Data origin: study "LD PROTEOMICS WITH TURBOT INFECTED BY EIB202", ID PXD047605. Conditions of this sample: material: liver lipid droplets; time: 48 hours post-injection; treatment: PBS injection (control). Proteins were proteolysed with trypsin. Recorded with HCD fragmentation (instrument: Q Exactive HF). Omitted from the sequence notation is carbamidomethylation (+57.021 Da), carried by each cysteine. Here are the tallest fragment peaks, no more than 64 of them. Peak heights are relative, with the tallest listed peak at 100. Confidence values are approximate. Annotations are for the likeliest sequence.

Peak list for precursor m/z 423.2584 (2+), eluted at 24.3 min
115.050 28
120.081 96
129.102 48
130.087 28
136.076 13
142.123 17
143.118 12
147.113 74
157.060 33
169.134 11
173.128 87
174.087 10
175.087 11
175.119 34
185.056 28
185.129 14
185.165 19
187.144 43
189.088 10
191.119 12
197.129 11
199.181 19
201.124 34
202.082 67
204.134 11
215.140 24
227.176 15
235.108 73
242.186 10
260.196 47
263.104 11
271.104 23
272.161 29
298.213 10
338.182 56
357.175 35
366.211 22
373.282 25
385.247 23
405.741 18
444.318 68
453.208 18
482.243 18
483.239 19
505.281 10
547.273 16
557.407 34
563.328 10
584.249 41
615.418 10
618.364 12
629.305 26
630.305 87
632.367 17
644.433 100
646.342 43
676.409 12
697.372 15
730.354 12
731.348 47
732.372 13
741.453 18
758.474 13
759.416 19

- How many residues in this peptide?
  8 residues in total.

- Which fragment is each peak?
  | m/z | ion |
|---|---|
| 147.113 | y1 +K |
| 260.196 | y2 +I |
| 373.282 | y3 +L |
| 444.318 | y4 +A |
| 557.407 | y5 +L |
| 644.433 | y6 +S |
| 758.474 | y7 +N |
| 202.082 | b2 +SN |
| 129.102 | y1-H2O |
| 130.087 | y1-NH3 |
| 242.186 | y2-H2O |
| 741.453 | y7-NH3 |
| 185.056 | b2-NH3 |
| 271.104 | b3-H2O |
| 174.087 | a2 |
| 272.161 | SLA internal |
| 298.213 | LAL internal |
| 385.247 | SLAL internal |

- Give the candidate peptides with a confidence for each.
  SNSLALIK (99%)

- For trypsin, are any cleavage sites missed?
  No site was missed.